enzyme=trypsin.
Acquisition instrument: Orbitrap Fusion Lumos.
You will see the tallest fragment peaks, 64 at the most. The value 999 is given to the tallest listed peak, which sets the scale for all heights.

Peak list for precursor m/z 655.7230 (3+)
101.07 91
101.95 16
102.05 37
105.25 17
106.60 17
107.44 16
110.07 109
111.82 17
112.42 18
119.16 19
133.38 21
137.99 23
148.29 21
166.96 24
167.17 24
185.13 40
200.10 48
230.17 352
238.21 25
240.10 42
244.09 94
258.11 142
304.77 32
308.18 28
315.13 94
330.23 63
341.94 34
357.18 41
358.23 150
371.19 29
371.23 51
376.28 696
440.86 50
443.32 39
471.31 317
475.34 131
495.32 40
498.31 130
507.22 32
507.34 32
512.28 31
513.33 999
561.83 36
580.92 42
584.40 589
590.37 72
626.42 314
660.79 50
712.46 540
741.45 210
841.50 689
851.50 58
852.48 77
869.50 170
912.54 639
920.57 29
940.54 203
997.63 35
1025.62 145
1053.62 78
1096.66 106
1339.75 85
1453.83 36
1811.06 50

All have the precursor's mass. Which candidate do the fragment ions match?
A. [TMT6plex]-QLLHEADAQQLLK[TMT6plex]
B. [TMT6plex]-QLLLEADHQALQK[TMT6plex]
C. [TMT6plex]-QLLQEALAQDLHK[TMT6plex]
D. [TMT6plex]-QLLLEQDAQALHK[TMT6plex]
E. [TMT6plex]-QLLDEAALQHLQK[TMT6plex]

Candidate C. b and y ions with a match: 4 for A, 4 for B, 17 for C, 7 for D and 5 for E.

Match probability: 0.99
Peak annotations:
mz,ion
513.33,y2
376.28,y1
841.50,b5
912.54,b6
584.40,b3
712.46,b4
230.17,whole tag
471.31,b2
626.42,y3
741.45,y4
940.54,y6
869.50,y5
358.23,b1
1025.62,b7
258.11,internal QE
110.07,H immonium
1096.66,b8
244.09,internal QD
315.13,internal AQD
101.07,Q immonium
1339.75,b10
1053.62,y7
852.48,y5-NH3
330.23,a1
851.50,y5-H2O
371.23,y4²⁺
200.10,internal AQ
240.10,internal QE-H2O
357.18,internal QDL
495.32,y2-H2O
185.13,internal AL
443.32,a2
102.05,E immonium
997.63,a7
371.19,internal LQE